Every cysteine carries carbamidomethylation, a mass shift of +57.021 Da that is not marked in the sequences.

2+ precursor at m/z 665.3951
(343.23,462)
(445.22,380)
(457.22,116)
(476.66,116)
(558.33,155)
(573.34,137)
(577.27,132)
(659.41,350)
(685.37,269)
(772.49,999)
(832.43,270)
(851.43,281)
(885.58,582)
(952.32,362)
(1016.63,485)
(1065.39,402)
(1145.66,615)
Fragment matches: y3 +PVK = 343.23 | y6 +TSK = 659.41 | y7 +L = 772.49 | y8 +I = 885.58 | y9 +M = 1016.63 | y10 +E = 1145.66 | y10^2 = 573.34 | b4 = 445.22
First choice: ALEMILTSKPVK (prob. 99%)
Error: +1.4 ppm | Cleavages seen: 6 of 11 | Measured neutral mass: 1328.776 Da

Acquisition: The sample comes from Arabidopsis thaliana. Experimental condition: strain: Col-0; time: 2.5 weeks growth; medium: soil, 16 hour photoperiod. The peptides come from proteins digested with trypsin. The experiment used Q Exactive as its mass spectrometer.